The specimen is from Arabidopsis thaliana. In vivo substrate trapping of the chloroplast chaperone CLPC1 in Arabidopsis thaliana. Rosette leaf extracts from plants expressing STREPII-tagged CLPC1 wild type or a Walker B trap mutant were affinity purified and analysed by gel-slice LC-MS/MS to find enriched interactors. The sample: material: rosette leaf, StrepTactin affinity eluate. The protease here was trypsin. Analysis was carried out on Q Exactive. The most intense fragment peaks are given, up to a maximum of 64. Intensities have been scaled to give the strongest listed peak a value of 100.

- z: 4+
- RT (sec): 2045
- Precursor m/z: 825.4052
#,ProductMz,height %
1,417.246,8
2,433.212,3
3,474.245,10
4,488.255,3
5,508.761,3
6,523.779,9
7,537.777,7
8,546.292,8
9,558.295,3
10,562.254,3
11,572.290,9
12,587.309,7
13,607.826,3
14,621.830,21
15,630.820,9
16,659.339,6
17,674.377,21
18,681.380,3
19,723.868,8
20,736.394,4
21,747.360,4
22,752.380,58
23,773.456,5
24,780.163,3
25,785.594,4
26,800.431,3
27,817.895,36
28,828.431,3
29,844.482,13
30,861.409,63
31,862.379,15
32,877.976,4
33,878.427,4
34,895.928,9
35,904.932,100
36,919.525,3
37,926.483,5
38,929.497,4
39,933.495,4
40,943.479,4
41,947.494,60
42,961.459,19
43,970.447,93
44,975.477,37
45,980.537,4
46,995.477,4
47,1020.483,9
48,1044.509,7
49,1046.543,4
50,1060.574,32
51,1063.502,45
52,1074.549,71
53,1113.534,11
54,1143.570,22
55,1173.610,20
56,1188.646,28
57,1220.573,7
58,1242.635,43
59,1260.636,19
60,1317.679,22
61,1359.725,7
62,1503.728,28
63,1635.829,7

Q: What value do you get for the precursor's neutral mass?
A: 3297.592 Da; that is (m/z − 1.00728) times 4.

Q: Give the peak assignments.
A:
- y5, 417.25
- y6, 546.29
- y7, 674.38
- y8, 773.46
- y9, 844.48
- y10, 947.49
- y10(2+), 474.25
- y11, 1060.57
- y12, 1188.65
- y13, 1317.68
- y13(2+), 659.34
- y14(2+), 723.87
- y15, 1503.73
- y15(2+), 752.38
- y16(2+), 817.90
- y17(2+), 861.41
- y18(2+), 904.93
- y19(2+), 970.45
- y21(2+), 1063.50
- b4, 433.21
- b5, 562.25
- b7, 747.36
- b8, 862.38
- b9, 975.48
- b10, 1074.55
- b10(2+), 537.78
- b11, 1173.61
- b11(2+), 587.31
- b12, 1260.64
- b12(2+), 630.82
- b13, 1359.73
- b27(3+), 961.46
- y10-H2O, 929.50
- y18-H2O(2+), 895.93
- b12-H2O, 1242.64
- b12-H2O(2+), 621.83
- a10, 1046.54

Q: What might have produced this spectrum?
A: LGFDEGKDIVVSVMSSMGEEQICAVKEVGGGK (confidence 0.99)

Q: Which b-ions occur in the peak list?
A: b4, b5, b7, b8, b9, b10, b11, b12, b13 and b27.

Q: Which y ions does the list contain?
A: y5, y6, y7, y8, y9, y10, y11, y12, y13, y14, y15, y16, y17, y18, y19 and y21.

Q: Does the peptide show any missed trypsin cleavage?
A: 2: after K7 and K26.